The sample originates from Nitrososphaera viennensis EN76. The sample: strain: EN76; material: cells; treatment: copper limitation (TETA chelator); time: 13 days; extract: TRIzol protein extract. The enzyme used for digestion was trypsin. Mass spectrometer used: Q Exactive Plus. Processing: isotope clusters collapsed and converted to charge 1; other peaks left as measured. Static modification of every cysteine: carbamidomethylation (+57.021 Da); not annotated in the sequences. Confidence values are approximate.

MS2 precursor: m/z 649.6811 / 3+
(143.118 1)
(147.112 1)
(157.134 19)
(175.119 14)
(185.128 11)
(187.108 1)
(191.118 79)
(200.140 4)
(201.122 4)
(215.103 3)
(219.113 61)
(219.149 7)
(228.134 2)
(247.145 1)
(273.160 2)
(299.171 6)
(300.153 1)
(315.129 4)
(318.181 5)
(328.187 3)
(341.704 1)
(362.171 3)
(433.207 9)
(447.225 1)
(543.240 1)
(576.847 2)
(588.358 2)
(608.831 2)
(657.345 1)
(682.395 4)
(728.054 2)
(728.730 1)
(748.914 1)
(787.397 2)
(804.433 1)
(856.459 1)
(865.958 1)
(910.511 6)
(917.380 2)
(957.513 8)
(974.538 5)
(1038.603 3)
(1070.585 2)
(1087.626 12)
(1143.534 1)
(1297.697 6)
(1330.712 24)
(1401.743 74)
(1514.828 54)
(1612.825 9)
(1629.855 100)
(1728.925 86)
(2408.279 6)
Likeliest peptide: AFVDIANEIGLSESAVRR - high
Mods: none | Formula: C84H139N25O28 | Precursor error: -0.3 ppm | Backbone bonds with an ion: 11 of 17 | Species: Nitrososphaera viennensis | Precursor neutral mass: 1946.021 Da
Labelled peaks: y15 (1629.855) | y16 (1728.925) | a2 (191.118) | y13 (1401.743) | b2 (219.113) | y14 (1514.828) | y12 (1330.712) | int. IA-CO (157.134) | y1 (175.119) | y10 (1087.626) | int. IA (185.128) | b4 (433.207) | y15-NH3 (1612.825) | y9-NH3 (957.513) | int. FV-CO (219.149) | int. IAN (299.171) | b3 (318.181) | y9 (974.538) | int. LS (201.122) | int. ANE (315.129) | int. VD (215.103) | int. FVD (362.171) | int. VDI (328.187) | y5 (588.358) | y11^2 (608.831) | y12-NH3^2 (657.345) | y7 (804.433) | y14-H2O^2 (748.914) | int. FV (247.145) | int. DIA (300.153) | int. VD-CO (187.108) | y16-NH3^2 (856.459)